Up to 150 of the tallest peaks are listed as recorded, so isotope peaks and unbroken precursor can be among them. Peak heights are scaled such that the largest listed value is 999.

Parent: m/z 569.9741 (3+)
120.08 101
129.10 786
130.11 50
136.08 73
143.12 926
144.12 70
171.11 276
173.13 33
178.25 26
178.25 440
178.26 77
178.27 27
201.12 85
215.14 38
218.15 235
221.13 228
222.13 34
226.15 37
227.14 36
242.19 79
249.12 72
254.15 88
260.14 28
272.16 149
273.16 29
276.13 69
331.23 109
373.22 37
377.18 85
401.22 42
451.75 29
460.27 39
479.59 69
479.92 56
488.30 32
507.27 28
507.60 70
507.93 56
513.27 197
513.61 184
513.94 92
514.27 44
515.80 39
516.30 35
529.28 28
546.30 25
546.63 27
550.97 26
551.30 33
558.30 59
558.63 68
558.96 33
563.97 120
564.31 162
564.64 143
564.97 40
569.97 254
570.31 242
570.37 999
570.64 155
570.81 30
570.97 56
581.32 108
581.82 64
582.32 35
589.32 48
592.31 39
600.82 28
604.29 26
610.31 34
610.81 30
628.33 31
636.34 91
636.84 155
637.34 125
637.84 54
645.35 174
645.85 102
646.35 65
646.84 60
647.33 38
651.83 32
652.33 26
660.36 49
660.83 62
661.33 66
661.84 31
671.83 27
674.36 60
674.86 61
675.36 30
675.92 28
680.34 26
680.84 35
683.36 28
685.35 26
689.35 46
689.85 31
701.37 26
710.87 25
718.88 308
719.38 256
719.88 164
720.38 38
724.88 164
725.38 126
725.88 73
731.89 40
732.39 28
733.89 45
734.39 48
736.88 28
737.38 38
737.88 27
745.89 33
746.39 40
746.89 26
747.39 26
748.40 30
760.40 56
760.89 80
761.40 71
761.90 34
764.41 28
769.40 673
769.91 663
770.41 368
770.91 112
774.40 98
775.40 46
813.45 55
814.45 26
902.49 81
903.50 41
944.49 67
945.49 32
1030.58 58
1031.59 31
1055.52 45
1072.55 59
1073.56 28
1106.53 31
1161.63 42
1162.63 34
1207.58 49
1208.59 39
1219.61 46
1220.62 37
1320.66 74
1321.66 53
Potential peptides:
  GLTFQMKKNAEELKA | 0.99
Modifications: none; Chemical formula: C75H126N20O23S; Calculated mass: 1706.9025 Da; Backbone bonds with an ion: 13 of 14; Protein's organism: Homo sapiens; Observed mass: 1706.900 Da
Explained peaks:
218.15 → y2
331.23 → y3
460.27 → y4
589.32 → y5
660.36 → y6
774.40 → y7
902.49 → y8
451.75 → y8^2
1030.58 → y9
515.80 → y9^2
1161.63 → y10
581.32 → y10^2
645.35 → y11^2
718.88 → y12^2
479.59 → y12^3
769.40 → y13^2
513.27 → y13^3
550.97 → y14^3
171.11 → b2
272.16 → b3
689.35 → b12^2
745.89 → b13^2
201.12 → y2-17
636.34 → y11-18^2
636.84 → y11-17^2
760.40 → y13-18^2
760.89 → y13-17^2
254.15 → b3-18
401.22 → b4-18
529.28 → b5-18
680.34 → b12-18^2
680.84 → b12-17^2
736.88 → b13-18^2
143.12 → a2
563.97 → prec-18^3
569.97 → prec^3
215.14 → internal-LT
221.13 → internal-TF-28
242.19 → internal-LK
249.12 → internal-TF
260.14 → internal-MK
276.13 → internal-FQ
377.18 → internal-TFQ
120.08 → F immonium
144.12 → a2+i
222.13 → internal-TF-28+i
273.16 → b3+i
479.92 → y12^3+i
513.61 → y13^3+i
513.94 → y13^3+2i
514.27 → y13^3+3i
516.30 → y9^2+i
551.30 → y14^3+i
564.31 → prec-18^3+i
564.64 → prec-18^3+2i
564.97 → prec-18^3+3i
570.31 → prec^3+i
570.64 → prec^3+2i
581.82 → y10^2+i
582.32 → y10^2+2i
637.34 → y11-17^2+i
637.84 → y11-17^2+2i
645.85 → y11^2+i
646.35 → y11^2+2i
689.85 → b12^2+i
719.38 → y12^2+i
719.88 → y12^2+2i
720.38 → y12^2+3i
737.38 → b13-18^2+i
737.88 → b13-18^2+2i
746.39 → b13^2+i
746.89 → b13^2+2i
747.39 → b13^2+3i
761.40 → y13-17^2+i
761.90 → y13-17^2+2i
769.91 → y13^2+i
770.41 → y13^2+2i
770.91 → y13^2+3i
775.40 → y7+i
903.50 → y8+i
1031.59 → y9+i
1162.63 → y10+i

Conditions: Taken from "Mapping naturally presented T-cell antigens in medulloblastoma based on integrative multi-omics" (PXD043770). Origin (species): Homo sapiens. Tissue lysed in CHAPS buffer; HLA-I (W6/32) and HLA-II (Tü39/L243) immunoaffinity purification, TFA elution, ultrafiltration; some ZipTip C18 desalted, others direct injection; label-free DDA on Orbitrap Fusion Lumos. Recorded for this sample: material: brain tumor tissue; clinical group: medulloblastoma; extract: HLA class II immunoprecipitation (Tü39 and L243). No digest: the peptides were measured without adding a protease. The spectra come from Orbitrap Fusion Lumos, and fragmentation was by HCD.